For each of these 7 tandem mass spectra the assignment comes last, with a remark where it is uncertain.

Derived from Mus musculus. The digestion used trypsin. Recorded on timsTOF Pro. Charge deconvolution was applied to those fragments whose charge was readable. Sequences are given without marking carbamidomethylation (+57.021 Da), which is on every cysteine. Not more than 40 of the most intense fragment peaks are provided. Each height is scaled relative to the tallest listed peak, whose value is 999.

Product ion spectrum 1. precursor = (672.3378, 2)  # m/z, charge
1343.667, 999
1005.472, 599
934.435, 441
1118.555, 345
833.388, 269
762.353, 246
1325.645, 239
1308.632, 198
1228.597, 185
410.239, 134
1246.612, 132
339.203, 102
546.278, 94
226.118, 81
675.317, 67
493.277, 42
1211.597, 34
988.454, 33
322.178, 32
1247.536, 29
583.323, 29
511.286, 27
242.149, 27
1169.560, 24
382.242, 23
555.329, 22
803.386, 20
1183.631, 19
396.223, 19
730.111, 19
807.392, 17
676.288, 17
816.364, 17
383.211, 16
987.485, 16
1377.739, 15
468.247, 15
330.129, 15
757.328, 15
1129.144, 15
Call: PQIATASEYAHR
How sure: confident, 99%
Calculated mass: 1342.6630 Da | Termini: one end was not made by the enzyme
Labelled peaks: [(226.118, "b2"), (242.149, "int QI"), (322.178, "b3-NH3"), (339.203, "b3"), (382.242, "a4"), (383.211, "y3"), (410.239, "b4"), (493.277, "b5-H2O"), (511.286, "b5"), (546.278, "y4"), (675.317, "y5"), (762.353, "y6"), (816.364, "y7-NH3"), (833.388, "y7"), (934.435, "y8"), (988.454, "y9-NH3"), (1005.472, "y9"), (1118.555, "y10"), (1169.560, "b11"), (1228.597, "y11-H2O"), (1246.612, "y11"), (1343.667, "parent")]

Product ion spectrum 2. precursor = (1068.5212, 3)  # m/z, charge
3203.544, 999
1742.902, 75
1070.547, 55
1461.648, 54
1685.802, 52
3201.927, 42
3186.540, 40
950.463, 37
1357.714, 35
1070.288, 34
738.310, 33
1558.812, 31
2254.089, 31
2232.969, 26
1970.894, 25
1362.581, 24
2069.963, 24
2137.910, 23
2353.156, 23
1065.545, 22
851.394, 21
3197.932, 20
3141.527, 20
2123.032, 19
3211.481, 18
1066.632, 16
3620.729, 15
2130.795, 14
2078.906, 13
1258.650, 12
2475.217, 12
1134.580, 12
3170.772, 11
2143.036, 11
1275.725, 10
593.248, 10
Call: MANLM[+31.9898]GIEFHGEVPSPEVVALVLEEM[+15.9949]WK
How sure: unlikely, 25%
Other contenders: M[+31.9898]ANLMGIEFHGEVPSPEVVALVLEEM[+15.9949]WK (unlikely, 15%)
The peaks do not settle the modification site.
Labelled peaks (first sequence): [(738.310, "y5"), (851.394, "y6"), (950.463, "y7"), (1134.580, "y9"), (1362.581, "b12"), (1461.648, "b13"), (1558.812, "y13"), (1742.902, "y15"), (1970.894, "b18"), (2069.963, "b19"), (2254.089, "b21"), (2353.156, "b22"), (3203.544, "parent")]

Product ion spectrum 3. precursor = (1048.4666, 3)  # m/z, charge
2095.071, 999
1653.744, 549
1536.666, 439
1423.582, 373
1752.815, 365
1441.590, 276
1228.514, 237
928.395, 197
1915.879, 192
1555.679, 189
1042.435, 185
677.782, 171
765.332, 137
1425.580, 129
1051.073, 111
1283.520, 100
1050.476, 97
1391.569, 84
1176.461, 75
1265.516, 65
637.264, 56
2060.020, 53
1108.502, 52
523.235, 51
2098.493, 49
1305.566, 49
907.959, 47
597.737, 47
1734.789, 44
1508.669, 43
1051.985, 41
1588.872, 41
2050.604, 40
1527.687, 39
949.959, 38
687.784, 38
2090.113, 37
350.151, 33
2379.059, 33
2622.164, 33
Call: TAHHCGMGTASTAASIVVYWNYQNSTCR
How sure: probable, 90%
Calculated mass: 3142.3808 Da | Termini: one end was not made by the enzyme
Labelled peaks: [(350.151, "int YW"), (523.235, "y4"), (597.737, "b12-H2O++"), (637.264, "y5"), (677.782, "b14++"), (687.784, "y10-NH3++"), (765.332, "y6"), (928.395, "y7"), (1042.435, "y8"), (1051.985, "y18-NH3++"), (1108.502, "b21++"), (1228.514, "y9"), (1265.516, "b13-H2O"), (1283.520, "b13"), (1391.569, "y10"), (1423.582, "b15-H2O"), (1441.590, "b15"), (1536.666, "b16-H2O"), (1653.744, "b17"), (1734.789, "b18-H2O"), (1752.815, "b18"), (1915.879, "b19"), (2379.059, "b22")]

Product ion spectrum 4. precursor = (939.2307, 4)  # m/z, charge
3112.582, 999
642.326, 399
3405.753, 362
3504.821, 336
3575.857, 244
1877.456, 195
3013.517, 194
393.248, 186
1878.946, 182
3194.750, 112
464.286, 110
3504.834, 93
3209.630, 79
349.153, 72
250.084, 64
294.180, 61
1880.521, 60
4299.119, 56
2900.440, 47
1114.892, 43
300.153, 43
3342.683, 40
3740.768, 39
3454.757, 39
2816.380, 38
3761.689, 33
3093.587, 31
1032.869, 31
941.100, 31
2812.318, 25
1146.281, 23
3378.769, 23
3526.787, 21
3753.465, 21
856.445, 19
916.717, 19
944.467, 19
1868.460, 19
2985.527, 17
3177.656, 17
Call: IDALSCLYVILCNHSPQVFHPHVQALVPPVVAC
How sure: probable, 90%
Calculated mass: 3752.8993 Da | Termini: one end was not made by the enzyme
Labelled peaks: [(250.084, "y2"), (294.180, "int VPP"), (300.153, "b3"), (349.153, "y3"), (393.248, "int VPPV"), (464.286, "int PPVVA"), (642.326, "y6"), (1877.456, "parent++"), (2900.440, "b25"), (2985.527, "a26"), (3013.517, "b26"), (3112.582, "b27"), (3209.630, "b28"), (3405.753, "b30"), (3454.757, "y30"), (3504.834, "b31"), (3575.857, "b32")]

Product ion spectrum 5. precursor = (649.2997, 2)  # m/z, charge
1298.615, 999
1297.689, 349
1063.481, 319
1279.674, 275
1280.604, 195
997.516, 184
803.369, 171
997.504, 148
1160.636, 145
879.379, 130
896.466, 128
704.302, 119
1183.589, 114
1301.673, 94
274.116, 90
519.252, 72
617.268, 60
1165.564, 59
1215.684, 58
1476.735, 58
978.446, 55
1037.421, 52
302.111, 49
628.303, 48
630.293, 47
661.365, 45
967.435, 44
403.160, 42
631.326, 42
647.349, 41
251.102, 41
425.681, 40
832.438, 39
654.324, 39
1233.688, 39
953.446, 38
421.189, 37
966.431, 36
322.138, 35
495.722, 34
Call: FSPYVSADM[+15.9949]HK
How sure: confident, 99%
Calculated mass: 1296.5809 Da | Termini: one end was not made by the enzyme
Labelled peaks: [(617.268, "y5"), (704.302, "y6"), (803.369, "y7"), (966.431, "y8"), (967.435, "y8 iso1"), (1063.481, "y9")]

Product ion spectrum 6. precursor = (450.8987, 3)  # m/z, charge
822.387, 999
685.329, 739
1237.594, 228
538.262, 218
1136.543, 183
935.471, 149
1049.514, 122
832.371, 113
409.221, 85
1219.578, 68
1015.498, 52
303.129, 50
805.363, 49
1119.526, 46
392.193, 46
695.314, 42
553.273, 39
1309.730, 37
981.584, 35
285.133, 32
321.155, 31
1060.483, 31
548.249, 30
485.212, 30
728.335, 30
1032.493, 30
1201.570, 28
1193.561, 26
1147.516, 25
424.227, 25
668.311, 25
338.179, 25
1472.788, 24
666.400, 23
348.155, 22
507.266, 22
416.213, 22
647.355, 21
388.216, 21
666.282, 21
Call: ITSNIHFEAYR
How sure: confident, 99%
Calculated mass: 1349.6728 Da | Termini: one end was not made by the enzyme
Labelled peaks: [(285.133, "int HF"), (303.129, "int TSN"), (321.155, "y2-NH3"), (338.179, "y2"), (348.155, "int FEA"), (388.216, "a4"), (392.193, "y3-NH3"), (409.221, "y3"), (416.213, "b4"), (485.212, "int HFEA"), (538.262, "y4"), (685.329, "y5"), (805.363, "y6-NH3"), (822.387, "y6"), (935.471, "y7"), (1032.493, "y8-NH3"), (1049.514, "y8"), (1119.526, "y9-NH3"), (1136.543, "y9"), (1219.578, "y10-H2O"), (1237.594, "y10")]

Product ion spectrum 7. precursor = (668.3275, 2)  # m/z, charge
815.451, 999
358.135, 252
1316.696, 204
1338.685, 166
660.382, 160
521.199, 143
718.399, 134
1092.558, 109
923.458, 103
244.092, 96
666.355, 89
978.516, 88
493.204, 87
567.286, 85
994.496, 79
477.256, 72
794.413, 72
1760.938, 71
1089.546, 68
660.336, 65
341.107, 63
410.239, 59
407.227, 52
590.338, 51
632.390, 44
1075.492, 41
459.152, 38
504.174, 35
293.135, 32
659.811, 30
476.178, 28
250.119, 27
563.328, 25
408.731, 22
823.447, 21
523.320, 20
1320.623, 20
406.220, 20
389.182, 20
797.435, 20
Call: DQNYPGAIAIHH
How sure: confident, 99%
Calculated mass: 1334.6367 Da | Termini: one end was not made by the enzyme
Labelled peaks: [(244.092, "b2"), (293.135, "y2"), (341.107, "b3-NH3"), (358.135, "b3"), (389.182, "int YPGA"), (406.220, "y3"), (410.239, "int PGAIA"), (477.256, "y4"), (493.204, "a4"), (504.174, "b4-NH3"), (521.199, "b4"), (523.320, "int PGAIAI"), (590.338, "y5"), (659.811, "parent-NH3++"), (718.399, "y7"), (815.451, "y8"), (978.516, "y9"), (1092.558, "y10")]